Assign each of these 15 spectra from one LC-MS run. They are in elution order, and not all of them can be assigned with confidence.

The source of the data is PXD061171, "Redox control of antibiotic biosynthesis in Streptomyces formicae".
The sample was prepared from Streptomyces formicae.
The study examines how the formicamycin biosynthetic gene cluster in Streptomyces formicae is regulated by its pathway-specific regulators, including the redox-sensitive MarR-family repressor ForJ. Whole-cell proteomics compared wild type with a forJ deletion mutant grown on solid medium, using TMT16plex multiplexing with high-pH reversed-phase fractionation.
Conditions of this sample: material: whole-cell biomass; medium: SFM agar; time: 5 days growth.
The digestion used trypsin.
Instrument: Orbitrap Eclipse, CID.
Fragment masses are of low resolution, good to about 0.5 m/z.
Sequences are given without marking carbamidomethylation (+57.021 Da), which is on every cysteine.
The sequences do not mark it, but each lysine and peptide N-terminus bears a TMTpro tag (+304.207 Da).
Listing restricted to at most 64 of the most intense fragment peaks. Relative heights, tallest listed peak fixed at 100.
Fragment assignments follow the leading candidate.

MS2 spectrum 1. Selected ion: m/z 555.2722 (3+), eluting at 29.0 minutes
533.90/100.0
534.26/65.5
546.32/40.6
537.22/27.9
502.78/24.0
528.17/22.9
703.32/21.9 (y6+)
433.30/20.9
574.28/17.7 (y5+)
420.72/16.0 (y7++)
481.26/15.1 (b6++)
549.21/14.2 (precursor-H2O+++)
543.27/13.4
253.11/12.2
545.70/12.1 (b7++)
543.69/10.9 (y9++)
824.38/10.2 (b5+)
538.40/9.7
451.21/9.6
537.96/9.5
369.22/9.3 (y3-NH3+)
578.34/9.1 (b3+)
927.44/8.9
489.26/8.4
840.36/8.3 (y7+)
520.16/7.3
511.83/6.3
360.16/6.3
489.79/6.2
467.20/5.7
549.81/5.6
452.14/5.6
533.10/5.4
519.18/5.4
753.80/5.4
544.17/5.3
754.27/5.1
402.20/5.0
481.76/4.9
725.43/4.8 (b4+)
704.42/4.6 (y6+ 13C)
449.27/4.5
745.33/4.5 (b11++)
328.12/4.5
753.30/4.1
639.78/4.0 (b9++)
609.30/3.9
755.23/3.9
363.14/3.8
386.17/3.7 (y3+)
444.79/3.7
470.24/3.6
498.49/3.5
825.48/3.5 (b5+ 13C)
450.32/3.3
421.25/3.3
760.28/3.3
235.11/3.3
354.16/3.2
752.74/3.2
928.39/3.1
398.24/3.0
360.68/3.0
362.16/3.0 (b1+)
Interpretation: GTDM(ox)VHESTPNR
How sure: 0.99
Modified residues: oxidation on M4
Precursor mass error: -0.5 ppm
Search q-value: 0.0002
Protein: Chaperone protein DnaK (KY5_6294c, A0A291QIA0)
Position in protein: 534-545
Organism: Streptomyces formicae

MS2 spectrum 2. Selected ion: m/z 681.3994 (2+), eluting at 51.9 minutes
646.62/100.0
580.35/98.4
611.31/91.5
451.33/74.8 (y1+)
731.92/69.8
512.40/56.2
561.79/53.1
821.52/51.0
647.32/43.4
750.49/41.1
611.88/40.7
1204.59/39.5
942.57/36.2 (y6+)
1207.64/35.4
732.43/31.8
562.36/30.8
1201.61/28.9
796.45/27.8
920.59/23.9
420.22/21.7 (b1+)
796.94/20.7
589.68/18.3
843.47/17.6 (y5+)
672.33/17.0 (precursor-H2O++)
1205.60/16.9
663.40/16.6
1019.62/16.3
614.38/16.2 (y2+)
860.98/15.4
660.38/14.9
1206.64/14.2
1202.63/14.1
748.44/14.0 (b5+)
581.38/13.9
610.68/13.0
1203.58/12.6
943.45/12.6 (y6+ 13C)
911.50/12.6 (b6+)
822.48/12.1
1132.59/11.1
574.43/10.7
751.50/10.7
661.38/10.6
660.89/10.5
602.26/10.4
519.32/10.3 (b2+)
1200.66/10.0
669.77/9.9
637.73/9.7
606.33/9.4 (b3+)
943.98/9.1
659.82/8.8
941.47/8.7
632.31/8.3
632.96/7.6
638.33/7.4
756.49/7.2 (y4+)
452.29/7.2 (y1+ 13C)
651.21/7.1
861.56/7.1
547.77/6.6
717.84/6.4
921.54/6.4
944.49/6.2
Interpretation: DVSAAYK
How sure: 0.90
Modified residues: only the fixed ones
Precursor mass error: -0.4 ppm
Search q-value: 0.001
Protein: Uncharacterized protein (KY5_2738, A0A291Q8A8)
Position in protein: 195-201
Organism: Streptomyces formicae

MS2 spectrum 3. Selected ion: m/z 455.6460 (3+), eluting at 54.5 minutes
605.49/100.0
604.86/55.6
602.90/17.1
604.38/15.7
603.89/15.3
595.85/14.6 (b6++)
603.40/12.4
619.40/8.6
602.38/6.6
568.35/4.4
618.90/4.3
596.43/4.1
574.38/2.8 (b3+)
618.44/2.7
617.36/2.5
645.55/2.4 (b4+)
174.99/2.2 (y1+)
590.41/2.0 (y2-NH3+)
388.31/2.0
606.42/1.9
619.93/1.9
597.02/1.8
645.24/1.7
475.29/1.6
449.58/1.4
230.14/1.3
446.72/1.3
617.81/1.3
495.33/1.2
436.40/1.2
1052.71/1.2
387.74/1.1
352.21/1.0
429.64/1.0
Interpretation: AVVALKR
How sure: 0.90
Modified residues: only the fixed ones
Precursor mass error: +0.1 ppm
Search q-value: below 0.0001
Protein: Formaldehyde dehydrogenase MscR, NAD/mycothiol-dependent / S-nitrosomycothiol reductase MscR (KY5_1139, A0A291Q3T2)
Position in protein: 7-13
Organism: Streptomyces formicae

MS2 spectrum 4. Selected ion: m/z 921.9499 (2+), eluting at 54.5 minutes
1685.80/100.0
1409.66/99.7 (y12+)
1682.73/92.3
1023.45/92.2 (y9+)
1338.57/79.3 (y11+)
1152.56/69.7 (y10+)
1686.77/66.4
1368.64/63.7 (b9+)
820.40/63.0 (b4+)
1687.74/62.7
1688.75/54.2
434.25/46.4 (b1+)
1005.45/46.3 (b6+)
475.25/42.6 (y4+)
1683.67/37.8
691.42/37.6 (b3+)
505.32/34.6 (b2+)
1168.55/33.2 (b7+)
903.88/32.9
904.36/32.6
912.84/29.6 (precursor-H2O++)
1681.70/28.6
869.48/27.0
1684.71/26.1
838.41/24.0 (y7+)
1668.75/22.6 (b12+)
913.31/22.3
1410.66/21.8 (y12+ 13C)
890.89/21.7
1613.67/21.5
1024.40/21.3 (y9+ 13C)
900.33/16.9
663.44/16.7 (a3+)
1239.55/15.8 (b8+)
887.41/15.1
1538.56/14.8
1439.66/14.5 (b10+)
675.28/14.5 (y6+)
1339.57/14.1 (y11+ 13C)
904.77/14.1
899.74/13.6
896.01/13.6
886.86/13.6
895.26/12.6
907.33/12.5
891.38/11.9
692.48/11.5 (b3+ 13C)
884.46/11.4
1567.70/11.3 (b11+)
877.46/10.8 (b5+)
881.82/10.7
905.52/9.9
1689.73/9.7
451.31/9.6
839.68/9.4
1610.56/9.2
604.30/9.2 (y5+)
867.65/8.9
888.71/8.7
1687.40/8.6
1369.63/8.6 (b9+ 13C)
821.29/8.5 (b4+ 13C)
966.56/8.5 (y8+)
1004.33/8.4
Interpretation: EAWEGQYAEAQTR
How sure: 0.99
Modified residues: only the fixed ones
Precursor mass error: -0.9 ppm
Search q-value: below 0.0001
Protein: Small ribosomal subunit protein bS1 (KY5_1952c, A0A291Q595)
Position in protein: 420-432
Organism: Streptomyces formicae

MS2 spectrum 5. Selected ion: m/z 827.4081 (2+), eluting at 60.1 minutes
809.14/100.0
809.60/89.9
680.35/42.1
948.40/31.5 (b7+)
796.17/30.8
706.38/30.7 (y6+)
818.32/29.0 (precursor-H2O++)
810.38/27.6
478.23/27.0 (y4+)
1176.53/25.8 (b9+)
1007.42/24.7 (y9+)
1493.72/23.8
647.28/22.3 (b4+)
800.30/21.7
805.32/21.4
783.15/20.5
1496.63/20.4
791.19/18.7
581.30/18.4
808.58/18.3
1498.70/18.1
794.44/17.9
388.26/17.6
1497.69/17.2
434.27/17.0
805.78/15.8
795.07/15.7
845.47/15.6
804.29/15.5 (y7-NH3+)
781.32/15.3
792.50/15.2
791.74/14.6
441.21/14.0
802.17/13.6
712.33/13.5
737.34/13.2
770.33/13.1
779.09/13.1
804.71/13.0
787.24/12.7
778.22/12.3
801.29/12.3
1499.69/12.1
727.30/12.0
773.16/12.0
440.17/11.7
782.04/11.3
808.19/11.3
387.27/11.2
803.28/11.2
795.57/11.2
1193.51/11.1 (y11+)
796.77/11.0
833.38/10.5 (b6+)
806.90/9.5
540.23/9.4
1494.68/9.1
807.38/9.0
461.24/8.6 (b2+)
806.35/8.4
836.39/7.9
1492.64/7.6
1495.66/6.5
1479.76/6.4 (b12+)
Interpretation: GVADADDIDTAMR
How sure: 0.99
Modified residues: only the fixed ones
Precursor mass error: +1.0 ppm
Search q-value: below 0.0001
Protein: 3-hydroxyacyl-CoA dehydrogenase PaaC (KY5_4117, A0A291QCF9)
Position in protein: 438-450
Organism: Streptomyces formicae

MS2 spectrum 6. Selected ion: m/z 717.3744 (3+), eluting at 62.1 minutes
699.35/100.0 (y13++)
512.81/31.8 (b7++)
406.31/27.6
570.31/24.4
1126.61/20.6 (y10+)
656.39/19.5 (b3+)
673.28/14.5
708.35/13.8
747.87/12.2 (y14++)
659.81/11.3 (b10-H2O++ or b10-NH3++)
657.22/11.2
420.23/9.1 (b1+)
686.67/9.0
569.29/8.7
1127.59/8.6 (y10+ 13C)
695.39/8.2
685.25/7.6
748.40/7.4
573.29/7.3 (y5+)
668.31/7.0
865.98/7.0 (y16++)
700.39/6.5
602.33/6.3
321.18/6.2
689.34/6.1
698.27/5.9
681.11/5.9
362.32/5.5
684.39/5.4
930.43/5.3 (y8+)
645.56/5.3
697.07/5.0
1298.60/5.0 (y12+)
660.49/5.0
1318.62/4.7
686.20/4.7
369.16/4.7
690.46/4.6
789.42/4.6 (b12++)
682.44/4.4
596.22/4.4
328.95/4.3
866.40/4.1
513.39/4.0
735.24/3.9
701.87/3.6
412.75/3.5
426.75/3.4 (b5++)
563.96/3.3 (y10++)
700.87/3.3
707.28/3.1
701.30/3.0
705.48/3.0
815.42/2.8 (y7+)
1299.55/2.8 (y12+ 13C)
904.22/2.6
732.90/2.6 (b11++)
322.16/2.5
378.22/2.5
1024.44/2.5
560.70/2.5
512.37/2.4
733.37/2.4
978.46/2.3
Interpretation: DVHPVGDPVDELPATER
How sure: 0.99
Modified residues: only the fixed ones
Precursor mass error: +1.8 ppm
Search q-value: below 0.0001
Protein: Transcriptional regulator, FUR family (KY5_0195, A0A291Q121)
Position in protein: 100-116
Organism: Streptomyces formicae

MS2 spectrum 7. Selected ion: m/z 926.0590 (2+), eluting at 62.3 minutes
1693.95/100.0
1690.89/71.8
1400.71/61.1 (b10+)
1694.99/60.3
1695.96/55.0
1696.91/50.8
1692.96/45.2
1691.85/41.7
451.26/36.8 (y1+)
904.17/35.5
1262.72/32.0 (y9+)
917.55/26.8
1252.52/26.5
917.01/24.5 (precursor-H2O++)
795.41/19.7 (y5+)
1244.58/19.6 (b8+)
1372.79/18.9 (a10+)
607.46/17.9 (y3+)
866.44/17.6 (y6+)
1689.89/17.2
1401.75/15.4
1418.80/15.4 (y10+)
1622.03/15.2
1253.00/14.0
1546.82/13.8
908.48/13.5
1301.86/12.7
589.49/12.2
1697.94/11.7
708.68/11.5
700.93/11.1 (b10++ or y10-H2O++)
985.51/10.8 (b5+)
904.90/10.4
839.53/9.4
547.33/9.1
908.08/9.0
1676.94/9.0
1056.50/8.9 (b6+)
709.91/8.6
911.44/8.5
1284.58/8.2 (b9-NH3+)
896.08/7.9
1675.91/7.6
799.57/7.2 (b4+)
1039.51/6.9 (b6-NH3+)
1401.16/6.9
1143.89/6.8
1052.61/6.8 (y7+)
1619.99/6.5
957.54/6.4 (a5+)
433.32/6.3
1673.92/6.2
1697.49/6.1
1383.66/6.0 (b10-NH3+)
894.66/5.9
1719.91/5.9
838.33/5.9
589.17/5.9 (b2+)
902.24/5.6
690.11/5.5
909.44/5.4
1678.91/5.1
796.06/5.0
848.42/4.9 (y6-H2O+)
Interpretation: QRPLWASTGVK
How sure: 0.99
Modified residues: only the fixed ones
Precursor mass error: +0.6 ppm
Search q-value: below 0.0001
Protein: Transaldolase (tal, A0ABY3WP37)
Position in protein: 262-272
Organism: Streptomyces formicae

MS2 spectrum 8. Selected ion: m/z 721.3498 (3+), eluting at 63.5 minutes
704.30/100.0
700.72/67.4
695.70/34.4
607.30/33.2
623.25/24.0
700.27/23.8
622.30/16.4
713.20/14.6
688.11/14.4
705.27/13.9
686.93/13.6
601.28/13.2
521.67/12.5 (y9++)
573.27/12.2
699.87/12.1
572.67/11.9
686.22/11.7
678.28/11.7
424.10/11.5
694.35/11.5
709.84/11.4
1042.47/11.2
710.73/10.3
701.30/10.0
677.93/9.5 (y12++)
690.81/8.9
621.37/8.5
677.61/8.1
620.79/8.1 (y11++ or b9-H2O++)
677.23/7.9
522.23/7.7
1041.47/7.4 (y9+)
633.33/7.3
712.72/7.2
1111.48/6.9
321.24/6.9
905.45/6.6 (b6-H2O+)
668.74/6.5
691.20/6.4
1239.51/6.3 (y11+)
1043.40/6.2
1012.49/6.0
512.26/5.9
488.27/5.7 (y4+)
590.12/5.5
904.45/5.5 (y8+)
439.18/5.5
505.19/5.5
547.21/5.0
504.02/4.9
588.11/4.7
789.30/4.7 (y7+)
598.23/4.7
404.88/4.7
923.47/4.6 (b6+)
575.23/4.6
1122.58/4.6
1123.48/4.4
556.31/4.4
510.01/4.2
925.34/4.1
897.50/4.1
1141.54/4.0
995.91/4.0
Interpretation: EGM(ox)AVDVVHDGEDALER
How sure: 0.90
Modified residues: oxidation on M3
Precursor mass error: -0.3 ppm
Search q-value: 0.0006
Protein: Two-component response regulator (KY5_7446, A0A291QLV7)
Position in protein: 19-35
Organism: Streptomyces formicae

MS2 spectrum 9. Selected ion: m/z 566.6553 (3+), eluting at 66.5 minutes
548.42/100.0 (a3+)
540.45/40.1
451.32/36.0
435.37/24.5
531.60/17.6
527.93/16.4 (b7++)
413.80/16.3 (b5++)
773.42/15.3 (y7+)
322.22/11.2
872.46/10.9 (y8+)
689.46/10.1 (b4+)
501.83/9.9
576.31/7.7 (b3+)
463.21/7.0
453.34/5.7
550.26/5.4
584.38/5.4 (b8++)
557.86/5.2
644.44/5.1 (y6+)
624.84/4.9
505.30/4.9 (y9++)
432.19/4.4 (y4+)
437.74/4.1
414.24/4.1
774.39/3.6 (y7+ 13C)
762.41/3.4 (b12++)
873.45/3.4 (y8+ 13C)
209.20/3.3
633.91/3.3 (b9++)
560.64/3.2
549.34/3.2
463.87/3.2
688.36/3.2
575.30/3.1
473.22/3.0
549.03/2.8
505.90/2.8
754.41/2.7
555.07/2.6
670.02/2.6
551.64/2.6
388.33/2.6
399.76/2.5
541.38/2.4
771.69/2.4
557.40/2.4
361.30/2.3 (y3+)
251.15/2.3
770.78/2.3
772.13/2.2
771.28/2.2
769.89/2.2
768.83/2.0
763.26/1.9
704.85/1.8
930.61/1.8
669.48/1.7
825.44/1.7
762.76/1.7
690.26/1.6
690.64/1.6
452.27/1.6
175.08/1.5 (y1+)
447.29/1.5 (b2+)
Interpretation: AAELHVELVAADR
How sure: 0.99
Modified residues: only the fixed ones
Precursor mass error: +0.5 ppm
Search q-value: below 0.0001
Protein: ATP synthase epsilon chain (atpC, A0A291QFD2)
Position in protein: 2-14
Organism: Streptomyces formicae

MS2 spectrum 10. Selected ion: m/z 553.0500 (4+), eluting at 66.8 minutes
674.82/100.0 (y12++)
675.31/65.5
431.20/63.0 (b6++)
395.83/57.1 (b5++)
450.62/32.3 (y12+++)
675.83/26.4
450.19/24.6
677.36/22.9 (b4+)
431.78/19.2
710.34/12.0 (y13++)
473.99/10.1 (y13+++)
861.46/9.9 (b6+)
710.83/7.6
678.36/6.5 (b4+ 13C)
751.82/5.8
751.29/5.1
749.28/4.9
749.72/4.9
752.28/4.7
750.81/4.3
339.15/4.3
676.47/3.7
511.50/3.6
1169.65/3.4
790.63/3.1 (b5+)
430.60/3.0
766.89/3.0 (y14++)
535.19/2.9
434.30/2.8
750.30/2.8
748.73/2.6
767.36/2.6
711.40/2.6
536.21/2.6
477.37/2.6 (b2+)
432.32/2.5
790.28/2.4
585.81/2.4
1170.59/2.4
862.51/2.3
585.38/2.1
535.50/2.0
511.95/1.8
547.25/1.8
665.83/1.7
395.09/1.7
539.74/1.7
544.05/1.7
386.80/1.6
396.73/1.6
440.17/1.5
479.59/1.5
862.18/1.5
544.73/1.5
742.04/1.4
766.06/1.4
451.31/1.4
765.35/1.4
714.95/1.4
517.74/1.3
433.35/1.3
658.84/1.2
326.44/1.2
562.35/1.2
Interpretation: TAAELAPEIDAHAPTLER
How sure: 0.60
Other contenders: something unlisted, probability 0.40

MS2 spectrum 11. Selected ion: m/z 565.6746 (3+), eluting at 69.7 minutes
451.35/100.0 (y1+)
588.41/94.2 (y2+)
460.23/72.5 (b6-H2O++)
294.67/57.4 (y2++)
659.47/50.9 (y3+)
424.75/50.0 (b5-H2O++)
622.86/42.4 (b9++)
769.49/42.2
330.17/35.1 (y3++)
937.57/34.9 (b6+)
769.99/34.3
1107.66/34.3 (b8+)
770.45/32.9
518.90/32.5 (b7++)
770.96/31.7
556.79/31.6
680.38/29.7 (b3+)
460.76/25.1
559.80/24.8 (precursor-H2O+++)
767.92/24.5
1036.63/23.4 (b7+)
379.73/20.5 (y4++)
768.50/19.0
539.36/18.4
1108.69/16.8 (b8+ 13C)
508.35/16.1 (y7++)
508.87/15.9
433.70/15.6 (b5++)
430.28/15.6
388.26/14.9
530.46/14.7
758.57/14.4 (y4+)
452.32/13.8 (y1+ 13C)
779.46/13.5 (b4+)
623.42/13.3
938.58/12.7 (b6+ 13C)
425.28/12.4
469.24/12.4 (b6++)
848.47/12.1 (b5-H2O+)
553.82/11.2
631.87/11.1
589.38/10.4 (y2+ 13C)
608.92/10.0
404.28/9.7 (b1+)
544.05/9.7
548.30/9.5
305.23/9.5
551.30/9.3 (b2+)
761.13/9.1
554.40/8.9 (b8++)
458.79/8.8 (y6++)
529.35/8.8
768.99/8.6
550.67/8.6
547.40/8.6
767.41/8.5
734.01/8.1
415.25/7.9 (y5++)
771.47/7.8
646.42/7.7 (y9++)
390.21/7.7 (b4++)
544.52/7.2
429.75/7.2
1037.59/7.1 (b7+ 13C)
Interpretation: VFEVSAVAHK
How sure: 0.99
Modified residues: only the fixed ones
Precursor mass error: +0.4 ppm
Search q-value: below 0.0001
Protein: GTPase Obg (obg, A0A291Q7Q6)
Position in protein: 308-317
Organism: Streptomyces formicae

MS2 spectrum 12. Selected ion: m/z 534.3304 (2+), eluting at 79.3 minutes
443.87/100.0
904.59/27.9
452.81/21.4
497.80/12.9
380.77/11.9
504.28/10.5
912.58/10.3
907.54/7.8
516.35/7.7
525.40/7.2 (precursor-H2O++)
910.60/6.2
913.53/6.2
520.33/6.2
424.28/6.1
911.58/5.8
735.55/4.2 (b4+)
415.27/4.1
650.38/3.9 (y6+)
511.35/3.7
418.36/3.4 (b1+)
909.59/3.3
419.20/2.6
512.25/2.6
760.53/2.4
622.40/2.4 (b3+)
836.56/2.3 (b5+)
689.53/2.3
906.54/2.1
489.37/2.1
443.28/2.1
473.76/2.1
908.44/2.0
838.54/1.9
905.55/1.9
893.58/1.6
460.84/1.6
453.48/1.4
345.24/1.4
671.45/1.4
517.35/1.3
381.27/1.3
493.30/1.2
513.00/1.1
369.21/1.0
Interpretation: LGFLTGR
How sure: 0.90
Modified residues: only the fixed ones
Precursor mass error: +0.3 ppm
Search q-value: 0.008
Protein: Alpha,alpha-trehalose-phosphate synthase [UDP-forming] (KY5_3675, A0A291QB44)
Position in protein: 206-212
Organism: Streptomyces formicae

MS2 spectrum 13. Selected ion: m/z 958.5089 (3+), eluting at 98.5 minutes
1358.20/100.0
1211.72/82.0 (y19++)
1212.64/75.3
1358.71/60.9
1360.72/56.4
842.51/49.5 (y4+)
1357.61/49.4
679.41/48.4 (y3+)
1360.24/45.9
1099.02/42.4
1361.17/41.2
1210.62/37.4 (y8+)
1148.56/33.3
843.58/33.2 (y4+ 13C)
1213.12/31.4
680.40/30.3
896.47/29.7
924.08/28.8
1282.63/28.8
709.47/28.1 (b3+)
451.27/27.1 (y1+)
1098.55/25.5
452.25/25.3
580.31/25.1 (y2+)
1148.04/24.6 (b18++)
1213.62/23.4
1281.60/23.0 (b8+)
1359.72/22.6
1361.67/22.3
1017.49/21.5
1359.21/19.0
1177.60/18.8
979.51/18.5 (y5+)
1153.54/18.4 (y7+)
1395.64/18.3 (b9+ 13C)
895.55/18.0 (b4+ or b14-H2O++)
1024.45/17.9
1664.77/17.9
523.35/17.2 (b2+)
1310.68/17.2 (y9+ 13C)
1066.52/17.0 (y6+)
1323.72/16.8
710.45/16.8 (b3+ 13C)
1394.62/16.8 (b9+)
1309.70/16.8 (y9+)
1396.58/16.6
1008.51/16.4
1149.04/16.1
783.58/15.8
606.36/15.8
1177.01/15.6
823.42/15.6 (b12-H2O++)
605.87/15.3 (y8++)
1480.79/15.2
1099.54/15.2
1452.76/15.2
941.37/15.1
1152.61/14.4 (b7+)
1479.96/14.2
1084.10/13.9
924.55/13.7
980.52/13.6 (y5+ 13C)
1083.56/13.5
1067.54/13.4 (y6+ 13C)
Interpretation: FAWWGAEEIGLVGSSHYVEK
How sure: 0.99
Modified residues: only the fixed ones
Precursor mass error: +0.1 ppm
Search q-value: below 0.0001
Protein: Aminopeptidase Y (Arg, Lys, Leu preference) (KY5_4733c, A0A291QDH2)
Position in protein: 169-188
Organism: Streptomyces formicae

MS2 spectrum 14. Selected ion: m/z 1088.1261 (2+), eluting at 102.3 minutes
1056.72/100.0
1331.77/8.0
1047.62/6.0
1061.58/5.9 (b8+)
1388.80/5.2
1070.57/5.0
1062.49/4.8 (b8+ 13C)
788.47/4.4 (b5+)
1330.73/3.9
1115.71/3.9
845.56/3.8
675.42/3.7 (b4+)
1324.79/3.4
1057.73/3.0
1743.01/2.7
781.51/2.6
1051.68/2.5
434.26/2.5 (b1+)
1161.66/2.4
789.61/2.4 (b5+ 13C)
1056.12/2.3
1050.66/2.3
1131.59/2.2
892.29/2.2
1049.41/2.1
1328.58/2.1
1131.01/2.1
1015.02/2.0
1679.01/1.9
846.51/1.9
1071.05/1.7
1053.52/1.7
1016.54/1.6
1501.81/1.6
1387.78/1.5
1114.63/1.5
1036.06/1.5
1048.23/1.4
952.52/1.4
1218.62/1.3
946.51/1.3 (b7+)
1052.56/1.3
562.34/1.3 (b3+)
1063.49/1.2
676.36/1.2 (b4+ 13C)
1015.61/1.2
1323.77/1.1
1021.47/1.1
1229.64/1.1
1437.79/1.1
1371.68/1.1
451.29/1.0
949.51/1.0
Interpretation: EAGLLGTDVGLPM(ox)LLLSR
How sure: 0.90
Modified residues: oxidation on M13
Precursor mass error: +3.3 ppm
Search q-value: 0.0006
Protein: HTH-type transcriptional repressor DasR (KY5_5358c, A0A291QFT6)
Position in protein: 210-227
Organism: Streptomyces formicae

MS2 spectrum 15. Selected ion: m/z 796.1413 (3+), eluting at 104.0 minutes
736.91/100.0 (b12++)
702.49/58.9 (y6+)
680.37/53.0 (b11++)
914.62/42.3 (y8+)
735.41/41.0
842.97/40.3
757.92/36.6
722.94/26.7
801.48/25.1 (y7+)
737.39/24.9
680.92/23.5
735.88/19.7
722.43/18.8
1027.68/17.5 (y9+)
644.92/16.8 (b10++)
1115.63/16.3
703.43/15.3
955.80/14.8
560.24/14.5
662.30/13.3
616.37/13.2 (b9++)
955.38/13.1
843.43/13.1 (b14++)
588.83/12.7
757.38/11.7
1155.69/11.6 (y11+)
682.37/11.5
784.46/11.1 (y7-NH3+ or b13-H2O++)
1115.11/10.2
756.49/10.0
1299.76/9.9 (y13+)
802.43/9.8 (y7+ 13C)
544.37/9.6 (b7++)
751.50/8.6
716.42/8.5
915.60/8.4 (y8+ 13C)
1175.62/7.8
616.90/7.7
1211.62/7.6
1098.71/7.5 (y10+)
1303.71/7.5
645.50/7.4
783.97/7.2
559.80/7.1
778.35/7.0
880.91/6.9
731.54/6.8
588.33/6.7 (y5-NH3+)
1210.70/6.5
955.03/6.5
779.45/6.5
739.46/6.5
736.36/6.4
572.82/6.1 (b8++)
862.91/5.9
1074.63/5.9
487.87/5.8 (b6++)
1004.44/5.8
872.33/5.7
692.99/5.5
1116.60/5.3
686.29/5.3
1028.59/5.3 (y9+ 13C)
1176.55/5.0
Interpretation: REIEAALGSGALIVPLFIGR
How sure: 0.99
Modified residues: only the fixed ones
Precursor mass error: -2.0 ppm
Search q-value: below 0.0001
Protein: TIR domain-containing protein (KY5_1256, A0A291Q477)
Position in protein: 91-110
Organism: Streptomyces formicae